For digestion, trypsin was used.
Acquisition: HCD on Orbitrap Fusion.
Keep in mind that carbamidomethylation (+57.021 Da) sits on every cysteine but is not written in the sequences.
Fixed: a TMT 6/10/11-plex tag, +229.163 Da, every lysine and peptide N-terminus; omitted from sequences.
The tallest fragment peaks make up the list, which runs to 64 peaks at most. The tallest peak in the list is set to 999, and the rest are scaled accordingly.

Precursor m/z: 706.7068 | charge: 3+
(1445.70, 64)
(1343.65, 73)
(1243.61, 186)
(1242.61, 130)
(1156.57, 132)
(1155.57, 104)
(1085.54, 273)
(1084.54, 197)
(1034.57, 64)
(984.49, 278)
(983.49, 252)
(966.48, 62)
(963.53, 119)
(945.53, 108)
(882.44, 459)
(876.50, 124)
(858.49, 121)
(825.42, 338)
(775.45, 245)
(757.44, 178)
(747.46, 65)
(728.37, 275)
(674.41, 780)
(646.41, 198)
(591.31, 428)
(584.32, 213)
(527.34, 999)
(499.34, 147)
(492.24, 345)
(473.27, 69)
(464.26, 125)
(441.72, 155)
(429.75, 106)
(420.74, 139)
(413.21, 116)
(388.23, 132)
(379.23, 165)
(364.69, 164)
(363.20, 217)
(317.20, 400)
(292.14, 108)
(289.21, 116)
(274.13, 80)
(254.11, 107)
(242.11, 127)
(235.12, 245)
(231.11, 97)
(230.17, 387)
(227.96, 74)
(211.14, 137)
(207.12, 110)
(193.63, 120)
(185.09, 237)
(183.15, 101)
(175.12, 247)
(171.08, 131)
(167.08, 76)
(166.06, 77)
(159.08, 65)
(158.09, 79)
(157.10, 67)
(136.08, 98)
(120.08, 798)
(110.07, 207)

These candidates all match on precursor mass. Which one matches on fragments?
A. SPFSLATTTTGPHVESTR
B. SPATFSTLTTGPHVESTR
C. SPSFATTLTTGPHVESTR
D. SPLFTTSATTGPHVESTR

D fits best.

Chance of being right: 0.99
Matched peaks:
175.12: y1 +R
363.20: y3 +ST
492.24: y4 +E
591.31: y5 +V
728.37: y6 +H
364.69: y6^2+
825.42: y7 +P
413.21: y7^2+
882.44: y8 +G
441.72: y8^2+
983.49: y9 +T
1084.54: y10 +T
1155.57: y11 +A
1242.61: y12 +S
1343.65: y13 +T
317.20: b1 +S
527.34: b3 +PL
674.41: b4 +F
775.45: b5 +T
876.50: b6 +T
963.53: b7 +S
1034.57: b8 +A
158.09: y1-17
757.44: b5-18
858.49: b6-18
945.53: b7-18
289.21: a1
499.34: a3
646.41: a4
747.46: a5
159.08: internal-SA
183.15: internal-PL-28
207.12: internal-PH-28
211.14: internal-PL
235.12: internal-PH
292.14: internal-GPH
110.07: imm(H)
120.08: imm(F)
230.17: whole tag
984.49: y9 isotope
1156.57: y11 isotope
1243.61: y12 isotope